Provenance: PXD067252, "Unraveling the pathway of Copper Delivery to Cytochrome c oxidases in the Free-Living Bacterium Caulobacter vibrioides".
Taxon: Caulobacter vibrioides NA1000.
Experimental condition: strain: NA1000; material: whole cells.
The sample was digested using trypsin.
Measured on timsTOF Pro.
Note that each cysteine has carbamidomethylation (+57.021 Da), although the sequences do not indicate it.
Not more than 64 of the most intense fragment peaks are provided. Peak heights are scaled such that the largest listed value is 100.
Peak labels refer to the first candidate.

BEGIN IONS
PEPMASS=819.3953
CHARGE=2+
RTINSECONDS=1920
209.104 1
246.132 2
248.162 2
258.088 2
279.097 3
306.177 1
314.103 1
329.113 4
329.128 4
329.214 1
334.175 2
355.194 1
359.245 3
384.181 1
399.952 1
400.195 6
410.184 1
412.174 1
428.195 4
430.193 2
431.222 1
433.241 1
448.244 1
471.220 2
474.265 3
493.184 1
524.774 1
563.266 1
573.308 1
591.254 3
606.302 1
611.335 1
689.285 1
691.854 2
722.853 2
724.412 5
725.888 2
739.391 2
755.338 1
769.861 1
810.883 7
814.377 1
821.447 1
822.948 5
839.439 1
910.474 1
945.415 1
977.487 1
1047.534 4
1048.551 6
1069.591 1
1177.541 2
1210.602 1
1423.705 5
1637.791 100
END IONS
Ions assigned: [(248.162, "y2"), (493.184, "b4"), (573.308, "y10++"), (769.861, "y13++"), (810.883, "precursor-NH3++"), (1423.705, "y12"), (1637.791, "precursor")]
Putative peptide: VDYDVAVRLDEDTK (probable)
Monoisotopic mass: 1636.7944 Da
Error: -11.2 ppm
Bonds covered: 4 of 13
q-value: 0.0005
Neutral mass: 1636.776 Da